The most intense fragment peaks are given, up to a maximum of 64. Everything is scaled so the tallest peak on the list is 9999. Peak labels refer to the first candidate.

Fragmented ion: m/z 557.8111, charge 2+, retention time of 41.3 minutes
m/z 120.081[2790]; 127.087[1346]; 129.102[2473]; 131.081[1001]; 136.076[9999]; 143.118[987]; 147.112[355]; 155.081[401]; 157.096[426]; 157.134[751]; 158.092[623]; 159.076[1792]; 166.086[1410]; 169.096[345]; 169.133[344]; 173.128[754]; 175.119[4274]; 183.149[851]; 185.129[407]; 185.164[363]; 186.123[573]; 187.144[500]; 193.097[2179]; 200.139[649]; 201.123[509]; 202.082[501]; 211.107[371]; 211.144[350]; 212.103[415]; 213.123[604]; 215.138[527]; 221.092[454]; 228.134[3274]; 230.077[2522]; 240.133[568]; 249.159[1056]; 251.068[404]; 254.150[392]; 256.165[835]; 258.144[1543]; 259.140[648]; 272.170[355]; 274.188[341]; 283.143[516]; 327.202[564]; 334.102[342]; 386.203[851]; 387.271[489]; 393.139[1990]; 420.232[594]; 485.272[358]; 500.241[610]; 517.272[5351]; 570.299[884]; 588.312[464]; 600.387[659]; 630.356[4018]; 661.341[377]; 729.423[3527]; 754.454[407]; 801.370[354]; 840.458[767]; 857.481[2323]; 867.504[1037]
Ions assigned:
- 175.119: y1 +R
- 517.272: y5
- 259.140: y5(2+)
- 630.356: y6 +L
- 729.423: y7 +V
- 857.481: y8 +Q
- 159.076: b2 +SA
- 258.144: b3 +V
- 386.203: b4 +Q
- 485.272: b5 +V
- 158.092: y1-NH3
- 500.241: y5-NH3
- 840.458: y8-NH3
- 240.133: b3-H2O
- 131.081: a2
- 327.202: int. VQV
Call: SAVQVLPSSAR
Estimated confidence: high
Modified residues: none | Calculated monoisotopic mass: 1113.6142 Da | Bond coverage: 6 of 10 | Observed mass: 1113.608 Da | Residues the ladder does not order: S1-A2, P7-A10

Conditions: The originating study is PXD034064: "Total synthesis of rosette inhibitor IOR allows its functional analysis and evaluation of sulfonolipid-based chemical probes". Proteins were proteolysed with trypsin.